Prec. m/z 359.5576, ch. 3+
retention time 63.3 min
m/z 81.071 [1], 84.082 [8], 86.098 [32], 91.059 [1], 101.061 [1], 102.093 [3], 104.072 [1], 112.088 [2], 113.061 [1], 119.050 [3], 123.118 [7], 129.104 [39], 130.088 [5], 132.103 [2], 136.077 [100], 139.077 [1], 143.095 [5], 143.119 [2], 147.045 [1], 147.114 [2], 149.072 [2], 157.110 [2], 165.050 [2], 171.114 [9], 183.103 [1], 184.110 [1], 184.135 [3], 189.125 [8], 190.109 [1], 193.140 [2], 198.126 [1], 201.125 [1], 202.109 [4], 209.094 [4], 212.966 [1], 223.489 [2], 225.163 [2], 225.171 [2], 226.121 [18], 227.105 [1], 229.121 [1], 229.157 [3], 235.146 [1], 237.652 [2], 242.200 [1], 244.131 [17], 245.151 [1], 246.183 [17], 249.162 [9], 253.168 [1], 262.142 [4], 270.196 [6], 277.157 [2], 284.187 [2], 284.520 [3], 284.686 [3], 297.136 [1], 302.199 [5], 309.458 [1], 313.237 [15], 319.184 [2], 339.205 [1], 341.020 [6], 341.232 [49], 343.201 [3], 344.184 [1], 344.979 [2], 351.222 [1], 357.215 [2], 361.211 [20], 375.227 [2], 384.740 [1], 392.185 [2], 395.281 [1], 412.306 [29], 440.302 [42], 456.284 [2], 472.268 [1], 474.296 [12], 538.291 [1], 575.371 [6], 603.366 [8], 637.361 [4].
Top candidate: RLAVYIDKV (prob. 99%)
PTMs: none; Molecular formula: C50H85N13O13; Calculated mass: 1075.6390 Da; Mass error: +11.1 ppm; Share of listed intensity explained: 71%; Source protein: Lamin-B1 (LMNB1, P20700); Position in protein: 42-50; Stretches of unproven order: R1-L2, K8-V9
Labelled peaks: imm K-17 at 84.082, imm L/I at 86.098, imm R-17 at 112.088, imm Y at 136.077, int. AV-28 at 143.119, int. AV at 171.114, int. ID-28 at 201.125, int. ID at 229.121, y2-17 at 229.157, y4^2 at 237.652, a2 at 242.200, int. DK at 244.131, y2 at 246.183, int. YI-28 at 249.162, b2-17 at 253.168, b2 at 270.196, int. YI at 277.157, a3 at 313.237, y5^2 at 319.184, b3 at 341.232, y3-18 at 343.201, y3-17 at 344.184, int. IDK at 357.215, y3 at 361.211, int. YID at 392.185, a4 at 412.306, b4 at 440.302, y4-18 at 456.284, y4 at 474.296, a5 at 575.371, b5 at 603.366, y5 at 637.361

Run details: Sampled organism(s): Homo sapiens. A protease was not used on the sample before the peptides were measured. The measurements used Q Exactive HF as the mass spectrometer and HCD for fragmentation.